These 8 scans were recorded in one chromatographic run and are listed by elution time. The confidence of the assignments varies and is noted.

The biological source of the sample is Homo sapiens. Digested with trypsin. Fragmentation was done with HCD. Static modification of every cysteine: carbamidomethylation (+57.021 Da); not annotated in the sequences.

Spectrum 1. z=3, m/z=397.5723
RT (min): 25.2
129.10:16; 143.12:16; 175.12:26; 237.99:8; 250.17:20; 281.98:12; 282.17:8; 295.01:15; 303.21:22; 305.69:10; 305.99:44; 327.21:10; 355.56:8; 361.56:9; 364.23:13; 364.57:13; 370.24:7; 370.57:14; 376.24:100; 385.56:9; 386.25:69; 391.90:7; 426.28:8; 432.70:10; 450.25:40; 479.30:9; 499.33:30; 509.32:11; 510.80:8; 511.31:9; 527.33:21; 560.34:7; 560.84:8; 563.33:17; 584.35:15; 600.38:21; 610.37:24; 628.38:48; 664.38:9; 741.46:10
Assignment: AVRVTTLM[Oxidation]KR
Reliability: 0.99
Molecular formula: C50H95N17O14S
Mass error: -1.2 ppm
Share of listed intensity explained: 74%
Bond coverage: 9 of 9
Organism: Homo sapiens
Annotated peaks: {"143.12": "a_2", "175.12": "y_1", "250.17": "y_4-CH4SO^2", "282.17": "y_4^2", "303.21": "y_2", "305.69": "b_6-H2O^2", "327.21": "b_3", "376.24": "precursor-CH4SO^3", "386.25": "y_3-CH4SO", "391.90": "precursor-NH3^3", "426.28": "b_4", "450.25": "y_3", "499.33": "a_5", "509.32": "b_5-H2O", "510.80": "y_8^2", "511.31": "y_8^2 isotope", "527.33": "b_5", "560.34": "y_9^2", "560.84": "y_9^2 isotope", "563.33": "y_4", "600.38": "a_6", "610.37": "b_6-H2O", "628.38": "b_6", "664.38": "y_5", "741.46": "b_7"}

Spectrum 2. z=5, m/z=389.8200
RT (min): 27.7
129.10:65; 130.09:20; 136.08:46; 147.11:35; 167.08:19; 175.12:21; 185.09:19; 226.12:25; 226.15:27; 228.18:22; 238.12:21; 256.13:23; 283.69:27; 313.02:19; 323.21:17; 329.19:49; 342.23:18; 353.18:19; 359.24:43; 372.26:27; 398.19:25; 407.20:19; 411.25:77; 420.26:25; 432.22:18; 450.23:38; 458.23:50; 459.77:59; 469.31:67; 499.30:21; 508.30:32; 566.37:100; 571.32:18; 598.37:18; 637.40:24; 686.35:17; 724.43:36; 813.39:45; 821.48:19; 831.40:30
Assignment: NKPGPYSSVPPPSAPPPKK
Reliability: 0.90
Molecular formula: C90H141N23O25
Mass error: +8.6 ppm
Share of listed intensity explained: 75%
Bond coverage: 10 of 18
Organism: Homo sapiens
Annotated peaks: {"129.10": "y_1-H2O", "130.09": "y_1-NH3", "136.08": "immonium Y", "147.11": "y_1", "167.08": "PS-H2O internal", "185.09": "PS internal", "226.12": "b_2-NH3", "226.15": "KP internal", "238.12": "PSA-H2O internal", "256.13": "PSA internal", "283.69": "y_5^2", "323.21": "PPK internal", "353.18": "PPSA internal", "372.26": "y_3", "407.20": "b_8-H2O^2", "411.25": "y_8^2", "420.26": "PPPK internal", "450.23": "PPPSA internal", "459.77": "y_9^2", "469.31": "y_4", "499.30": "y_10-H2O^2", "508.30": "y_10^2", "566.37": "y_5", "637.40": "y_6", "724.43": "y_7", "813.39": "b_8-H2O", "821.48": "y_8", "831.40": "b_8"}

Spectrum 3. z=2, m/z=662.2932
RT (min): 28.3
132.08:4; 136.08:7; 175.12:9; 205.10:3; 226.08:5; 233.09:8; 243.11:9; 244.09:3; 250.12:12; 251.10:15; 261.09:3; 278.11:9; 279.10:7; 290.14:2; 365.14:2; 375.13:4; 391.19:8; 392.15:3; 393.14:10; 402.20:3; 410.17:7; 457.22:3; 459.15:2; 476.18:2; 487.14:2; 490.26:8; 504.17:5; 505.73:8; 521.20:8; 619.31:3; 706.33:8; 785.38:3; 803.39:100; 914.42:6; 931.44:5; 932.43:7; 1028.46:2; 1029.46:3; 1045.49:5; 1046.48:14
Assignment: NYN[Deamidated]QPSEVTDR
Reliability: 0.65
Lower-ranked matches: NYNQ[Deamidated]PSEVTDR 0.30
Same sequence; the site is what is uncertain.
Organism: Homo sapiens
Annotated peaks (first sequence): {"136.08": "immonium Y", "175.12": "y_1", "244.09": "N[Deamidated]Q internal", "250.12": "a_2", "251.10": "YN[Deamidated]-CO internal", "261.09": "b_2-NH3", "278.11": "b_2", "279.10": "YN[Deamidated] internal", "290.14": "y_2", "365.14": "a_3", "375.13": "b_3-H2O", "391.19": "y_3", "393.14": "b_3", "402.20": "y_7^2", "457.22": "y_8-H2O^2", "490.26": "y_4", "504.17": "b_4-NH3", "521.20": "b_4", "619.31": "y_5", "706.33": "y_6", "785.38": "y_7-H2O", "803.39": "y_7", "914.42": "y_8-NH3", "931.44": "y_8", "1028.46": "y_9-H2O", "1029.46": "y_9-NH3", "1046.48": "y_9"}

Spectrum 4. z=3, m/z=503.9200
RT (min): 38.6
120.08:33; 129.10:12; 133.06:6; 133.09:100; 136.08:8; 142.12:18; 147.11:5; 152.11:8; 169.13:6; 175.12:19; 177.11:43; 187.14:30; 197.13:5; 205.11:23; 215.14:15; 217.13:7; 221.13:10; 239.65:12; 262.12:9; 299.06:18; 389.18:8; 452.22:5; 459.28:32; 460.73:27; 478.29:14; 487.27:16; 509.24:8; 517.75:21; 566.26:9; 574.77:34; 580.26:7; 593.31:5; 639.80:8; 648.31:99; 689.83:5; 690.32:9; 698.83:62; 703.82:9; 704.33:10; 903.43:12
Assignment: LTFNNPTEDFRR
Reliability: 0.99
Molecular formula: C66H100N20O21
Mass error: +0.6 ppm
Share of listed intensity explained: 56%
Bond coverage: 8 of 11
Organism: Homo sapiens
Annotated peaks: {"120.08": "immonium F", "175.12": "y_1", "187.14": "a_2", "197.13": "b_2-H2O", "215.14": "b_2", "239.65": "y_3^2", "262.12": "FN internal", "452.22": "y_7-NH3^2", "460.73": "y_7^2", "478.29": "y_3", "509.24": "y_8-NH3^2", "517.75": "y_8^2", "566.26": "y_9-NH3^2", "574.77": "y_9^2", "593.31": "y_4", "639.80": "y_10-NH3^2", "648.31": "y_10^2", "689.83": "y_11-H2O^2", "690.32": "y_11-NH3^2", "698.83": "y_11^2", "903.43": "y_7-NH3"}

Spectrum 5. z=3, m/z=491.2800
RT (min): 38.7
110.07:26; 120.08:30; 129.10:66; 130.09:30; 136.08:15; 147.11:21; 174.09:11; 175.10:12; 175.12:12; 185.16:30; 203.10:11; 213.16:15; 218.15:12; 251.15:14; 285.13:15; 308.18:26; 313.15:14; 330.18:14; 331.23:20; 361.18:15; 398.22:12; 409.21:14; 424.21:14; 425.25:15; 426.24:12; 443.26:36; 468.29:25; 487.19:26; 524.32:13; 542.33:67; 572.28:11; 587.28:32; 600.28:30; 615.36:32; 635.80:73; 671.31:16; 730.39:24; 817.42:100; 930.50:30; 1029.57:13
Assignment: NSKIVISDFHLAK
Reliability: 0.99
Molecular formula: C67H110N18O19
Mass error: -0.9 ppm
Share of listed intensity explained: 76%
Bond coverage: 10 of 12
Organism: Homo sapiens
Annotated peaks: {"110.07": "immonium H", "120.08": "immonium F", "129.10": "y_1-H2O", "130.09": "y_1-NH3", "147.11": "y_1", "174.09": "a_2", "185.16": "IV-CO internal", "213.16": "IV internal", "218.15": "y_2", "251.15": "HL internal", "285.13": "FH internal", "308.18": "y_5^2", "313.15": "b_3-NH3", "330.18": "b_3", "331.23": "y_3", "398.22": "FHL internal", "409.21": "y_7^2", "425.25": "b_4-H2O", "426.24": "b_4-NH3", "443.26": "b_4", "468.29": "y_4", "487.19": "SDFH internal", "524.32": "b_5-H2O", "542.33": "b_5", "615.36": "y_5", "730.39": "y_6", "817.42": "y_7", "930.50": "y_8", "1029.57": "y_9"}

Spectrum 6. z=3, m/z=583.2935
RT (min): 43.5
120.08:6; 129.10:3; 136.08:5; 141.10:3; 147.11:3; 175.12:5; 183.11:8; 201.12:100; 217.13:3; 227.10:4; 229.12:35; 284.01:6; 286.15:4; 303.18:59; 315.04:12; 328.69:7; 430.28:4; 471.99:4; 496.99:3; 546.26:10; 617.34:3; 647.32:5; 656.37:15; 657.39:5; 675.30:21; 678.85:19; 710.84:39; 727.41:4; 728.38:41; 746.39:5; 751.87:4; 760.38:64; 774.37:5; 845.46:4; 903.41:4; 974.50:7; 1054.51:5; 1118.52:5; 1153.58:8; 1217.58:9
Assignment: DLVTRLM[Oxidation]EVEQDQR
Reliability: 0.99
Molecular formula: C71H122N22O27S
Mass error: +0.9 ppm
Share of listed intensity explained: 76%
Bond coverage: 8 of 13
Organism: Homo sapiens
Annotated peaks: {"175.12": "y_1", "201.12": "a_2", "229.12": "b_2", "286.15": "y_2-NH3", "303.18": "y_2", "546.26": "y_4", "675.30": "y_5", "678.85": "y_11-CH4SO^2", "710.84": "y_11^2", "728.38": "y_12-CH4SO^2", "751.87": "y_12-NH3^2", "760.38": "y_12^2", "774.37": "y_6", "845.46": "b_7", "903.41": "y_7", "974.50": "b_8"}

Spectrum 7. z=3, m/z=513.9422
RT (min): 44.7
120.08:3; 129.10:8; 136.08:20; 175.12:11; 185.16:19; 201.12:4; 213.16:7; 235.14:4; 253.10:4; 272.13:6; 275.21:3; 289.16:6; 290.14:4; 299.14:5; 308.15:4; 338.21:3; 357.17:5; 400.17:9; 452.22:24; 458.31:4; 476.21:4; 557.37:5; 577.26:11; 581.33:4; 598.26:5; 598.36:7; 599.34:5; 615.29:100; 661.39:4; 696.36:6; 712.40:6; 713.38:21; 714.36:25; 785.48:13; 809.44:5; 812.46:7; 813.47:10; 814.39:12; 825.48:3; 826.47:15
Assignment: N[Deamidated]LKLENLVYYNR
Reliability: 0.60
Lower-ranked matches: NLKLEN[Deamidated]LVYYNR 0.40
Same sequence; the site is what is uncertain.
Organism: Homo sapiens
Annotated peaks (first sequence): {"136.08": "immonium Y", "175.12": "y_1", "185.16": "LV-CO internal", "201.12": "a_2", "213.16": "LV internal", "272.13": "y_2-NH3", "289.16": "y_2", "308.15": "y_4^2", "452.22": "y_3", "581.33": "b_5-H2O", "598.26": "y_4-NH3", "599.34": "b_5", "615.29": "y_4", "696.36": "b_6-NH3", "713.38": "b_6", "714.36": "y_5", "809.44": "b_7-NH3", "826.47": "b_7"}

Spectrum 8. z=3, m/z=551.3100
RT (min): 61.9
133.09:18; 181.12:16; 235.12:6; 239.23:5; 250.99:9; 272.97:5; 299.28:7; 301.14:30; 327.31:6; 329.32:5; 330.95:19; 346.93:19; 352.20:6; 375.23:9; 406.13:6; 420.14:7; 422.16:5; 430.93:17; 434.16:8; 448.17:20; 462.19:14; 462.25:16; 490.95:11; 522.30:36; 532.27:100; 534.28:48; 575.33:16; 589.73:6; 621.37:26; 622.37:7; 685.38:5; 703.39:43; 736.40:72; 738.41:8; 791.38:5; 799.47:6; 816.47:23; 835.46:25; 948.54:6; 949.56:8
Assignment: HPNILQLVDVFVTR isolated at M+1
Reliability: 0.90
Molecular formula: C76H123N21O20
Share of listed intensity explained: 41%
Bond coverage: 9 of 13
Organism: Homo sapiens
Annotated peaks: {"235.12": "b_2", "352.20": "b_6^2", "375.23": "y_3", "462.25": "b_4", "522.30": "y_4", "575.33": "b_5", "621.37": "y_5", "685.38": "b_6-H2O", "703.39": "b_6", "736.40": "y_6", "816.47": "b_7", "835.46": "y_7", "948.54": "y_8"}